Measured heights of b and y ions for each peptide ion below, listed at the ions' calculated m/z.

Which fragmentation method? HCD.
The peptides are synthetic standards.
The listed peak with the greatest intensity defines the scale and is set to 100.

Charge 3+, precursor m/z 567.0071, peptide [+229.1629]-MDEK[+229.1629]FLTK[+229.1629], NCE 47
361.2107 34 b1+
376.2757 76 y1+
476.2376 100 b2+
477.3234 64 y2+
481.7727 18 b4++
547.8705 6 y5++
555.3069 12 b5++
590.4075 36 y3+
605.2802 36 b3+
611.8489 9 b6++
612.3918 10 y6++
669.9053 4 y7++
737.4759 26 y4+

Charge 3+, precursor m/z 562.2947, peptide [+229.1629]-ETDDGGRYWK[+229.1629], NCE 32
359.2128 5 b1+
363.2128 1 y3++
376.2757 20 y1+
460.2605 2 b2+
469.7741 2 y5++
480.7328 12 b7++
498.2849 100 y6++
555.7983 46 y7++
575.2874 30 b3+
613.3118 1 y8++
655.3041 2 b9++
663.8356 7 y9++
690.3144 45 b4+
725.4184 13 y3+
747.3358 3 b5+
804.3573 3 b6+

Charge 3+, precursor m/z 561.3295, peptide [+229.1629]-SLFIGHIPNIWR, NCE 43
175.1190 29 y1+
317.2022 20 b1+
343.1927 3 y5++
361.1983 7 y2+
430.2863 53 b2+
442.7632 6 b6++
474.2823 5 y3+
577.3547 80 b3+
588.3253 10 y4+
685.3780 100 y5+
690.4388 33 b4+
747.4603 95 b5+
798.4621 9 y6+
884.5192 3 b6+
935.5210 1 y7+
992.5425 3 y8+

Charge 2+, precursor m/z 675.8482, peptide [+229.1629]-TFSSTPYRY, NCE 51
182.0812 10 y1+
331.2179 82 b1+
338.1823 21 y2+
478.2863 71 b2+
565.3184 100 b3+
598.2984 17 y4+
652.3503 56 b4+
699.3461 28 y5+
753.3980 14 b5+
786.3781 13 y6+

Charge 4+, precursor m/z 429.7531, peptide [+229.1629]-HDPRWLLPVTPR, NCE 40
175.1190 19 y1+
184.1182 5 b1++
241.6317 3 b2++
272.1717 15 y2+
285.1739 4 y5++
307.8346 1 b5+++
367.2291 12 b1+
368.2086 12 b4++
373.2194 16 y3+
412.2521 7 y10+++
461.2483 4 b5++
472.2878 14 y4+
482.2561 100 b2+
517.7903 5 b6++
569.3406 25 y5+
574.3323 2 b7++

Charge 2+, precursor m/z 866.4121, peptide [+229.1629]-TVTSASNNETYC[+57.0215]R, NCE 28
175.1190 50 y1+
331.2179 94 b1+
335.1496 20 y2+
430.2863 100 b2+
498.2129 16 y3+
531.3340 61 b3+
599.2606 68 y4+
618.3660 46 b4+
689.4031 45 b5+
776.4351 20 b6+
842.3461 24 y6+
890.4781 25 b7+
956.3890 24 y7+
1043.4211 38 y8+
1114.4583 17 y9+
1133.5636 63 b9+
1201.4902 67 y10+
1234.6113 17 b10+
1302.5380 98 y11+
1397.6746 20 b11+
1401.6063 71 y12+

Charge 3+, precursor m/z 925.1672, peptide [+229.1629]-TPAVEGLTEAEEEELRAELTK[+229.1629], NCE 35
331.2179 87 b1+
376.2757 22 y1+
473.7978 2 y6++
477.3234 13 y2+
499.3078 15 b3+
530.3398 22 y7++
590.4075 16 y3+
594.8611 11 y8++
598.3762 16 b4+
659.3824 15 y9++
719.4501 8 y4+
723.9037 15 y10++
727.4188 15 b5+
784.4402 12 b6+
788.4250 3 y11++
790.4872 19 y5+
823.9435 19 y12++
888.4648 7 y13++
897.5243 11 b7+
938.9887 12 y14++
946.5883 2 y6+
992.5073 4 b16++
995.5307 5 y15++
998.5720 5 b8+
1024.0415 33 y16++
1028.0258 2 b17++
1059.6724 4 y7+
1088.5627 25 y17++
1092.5471 6 b18++
1127.6146 8 b9+
1138.0969 15 y18++
1149.0891 2 b19++
1173.6155 8 y19++
1188.7150 3 y8+
1198.6517 6 b10+
1199.6130 5 b20++
1222.1418 100 y20++
1317.7576 4 y9+
1327.6943 7 b11+
1446.8002 4 y10+
1456.7368 5 b12+
1575.8428 3 y11+
1585.7794 3 b13+
1646.8799 6 y12+
1714.8220 3 b14+
1775.9225 3 y13+
1876.9701 5 y14+
1990.0542 1 y15+

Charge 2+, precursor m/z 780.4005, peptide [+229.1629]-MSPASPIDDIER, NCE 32
175.1190 69 y1+
304.1616 7 y2+
361.2107 78 b1+
417.2456 100 y3+
448.2427 89 b2+
532.2725 93 y4+
600.2988 3 y11++
616.3326 26 b4+
647.2995 7 y5+
703.3646 72 b5+
857.4363 32 y7+
913.5015 15 b7+
944.4683 13 y8+
1015.5055 12 y9+
1028.5284 56 b8+
1112.5582 90 y10+
1143.5553 74 b9+
1199.5902 67 y11+
1256.6394 10 b10+
1385.6820 28 b11+